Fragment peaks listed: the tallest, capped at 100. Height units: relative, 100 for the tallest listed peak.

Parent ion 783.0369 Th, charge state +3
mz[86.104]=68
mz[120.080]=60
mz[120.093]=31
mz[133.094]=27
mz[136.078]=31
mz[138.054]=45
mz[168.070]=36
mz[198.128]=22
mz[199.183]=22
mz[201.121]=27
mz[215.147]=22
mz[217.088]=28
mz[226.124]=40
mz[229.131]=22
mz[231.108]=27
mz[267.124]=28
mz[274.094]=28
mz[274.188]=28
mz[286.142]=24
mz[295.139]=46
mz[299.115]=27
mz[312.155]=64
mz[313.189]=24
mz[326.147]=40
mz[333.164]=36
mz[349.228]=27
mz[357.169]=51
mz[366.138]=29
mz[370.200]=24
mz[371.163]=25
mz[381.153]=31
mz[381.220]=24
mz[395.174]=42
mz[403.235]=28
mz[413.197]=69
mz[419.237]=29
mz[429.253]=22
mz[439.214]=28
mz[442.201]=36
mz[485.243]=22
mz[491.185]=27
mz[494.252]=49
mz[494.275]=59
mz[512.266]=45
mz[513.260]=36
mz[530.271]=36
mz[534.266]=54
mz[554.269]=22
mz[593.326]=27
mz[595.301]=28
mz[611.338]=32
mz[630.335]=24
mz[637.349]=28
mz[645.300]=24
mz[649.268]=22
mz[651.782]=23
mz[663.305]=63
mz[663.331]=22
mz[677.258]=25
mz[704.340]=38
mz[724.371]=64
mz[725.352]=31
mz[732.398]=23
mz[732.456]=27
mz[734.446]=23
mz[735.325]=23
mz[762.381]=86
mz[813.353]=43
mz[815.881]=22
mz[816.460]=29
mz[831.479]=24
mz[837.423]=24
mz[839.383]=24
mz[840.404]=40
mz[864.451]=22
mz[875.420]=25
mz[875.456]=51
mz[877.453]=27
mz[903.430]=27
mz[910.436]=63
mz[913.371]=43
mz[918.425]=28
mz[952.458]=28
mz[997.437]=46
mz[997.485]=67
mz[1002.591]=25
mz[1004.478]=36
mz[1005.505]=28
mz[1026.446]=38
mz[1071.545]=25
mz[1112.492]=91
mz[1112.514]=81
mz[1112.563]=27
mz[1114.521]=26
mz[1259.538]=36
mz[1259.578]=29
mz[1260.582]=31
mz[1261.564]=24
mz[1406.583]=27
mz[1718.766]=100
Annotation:
* 120.08 = F immonium
* 312.16 = b3-H2O
* 413.20 = b4-H2O
* 419.24 = y3
* 512.27 = b5-H2O
* 611.34 = b6-H2O
* 637.35 = y5
* 724.37 = y6
* 910.44 = y8
* 997.49 = y9
* 1112.51 = y10
* 1259.58 = y11
* 1260.58 = y11 M+1
* 1718.77 = y16
Sequence: ETVTVVPGASFFN[Deamidated]SADSFAMIR
How sure: highly likely, 90%
Also possible: none
Mods: deamidation on N13; Mass error: -13.3 ppm; Share of listed intensity explained: 21%; Backbone bonds with an ion: 8 of 21; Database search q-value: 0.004

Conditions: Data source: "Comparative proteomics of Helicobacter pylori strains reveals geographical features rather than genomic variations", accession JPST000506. Recorded for this sample: organism: Helicobacter pylori. The protein sample was treated with trypsin for digestion.